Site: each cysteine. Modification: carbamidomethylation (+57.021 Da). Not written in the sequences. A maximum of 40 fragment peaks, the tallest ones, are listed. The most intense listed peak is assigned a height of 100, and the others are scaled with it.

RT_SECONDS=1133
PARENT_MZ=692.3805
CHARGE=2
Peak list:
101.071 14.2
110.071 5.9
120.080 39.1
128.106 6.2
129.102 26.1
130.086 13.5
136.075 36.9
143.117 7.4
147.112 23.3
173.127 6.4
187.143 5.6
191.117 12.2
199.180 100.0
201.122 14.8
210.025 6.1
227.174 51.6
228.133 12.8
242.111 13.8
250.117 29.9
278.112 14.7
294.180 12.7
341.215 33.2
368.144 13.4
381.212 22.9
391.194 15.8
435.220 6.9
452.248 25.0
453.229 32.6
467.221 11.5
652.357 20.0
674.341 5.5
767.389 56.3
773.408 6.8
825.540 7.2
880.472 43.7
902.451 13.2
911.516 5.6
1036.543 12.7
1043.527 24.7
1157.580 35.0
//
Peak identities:
y1 +K 147.112
y2 +F 294.180
y3 +S 381.212
y4 +A 452.248
y6 +SI 652.357
y7 +N(deam) 767.389
y8 +I 880.472
y9 +Y 1043.527
y10 +N 1157.580
b2 +LL 227.174
b3 +N 341.215
y1-H2O 129.102
y1-NH3 130.086
y4-NH3 435.220
a2 199.180
internal-SI-CO 173.127
internal-SI 201.122
internal-LN 228.133
internal-NY-CO 250.117
internal-NY 278.112
internal-LNY 391.194
Imm-F 120.080
Imm-Y 136.075
Possible peptides: {"LLNYIN(deam)SIASFK": "very high"}
Chemical formula: C65H102N14O19; Backbone bonds with an ion: 9 of 11; Protein's organism: Dictyostelium discoideum

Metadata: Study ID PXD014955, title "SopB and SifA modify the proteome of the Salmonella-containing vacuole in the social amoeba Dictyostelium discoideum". The study covers Dictyostelium discoideum and Salmonella enterica subsp. enterica serovar Typhimurium str. 14028S. The sample: fraction: gel slice 5. The proteins were cleaved with trypsin. Acquired on Q Exactive with HCD.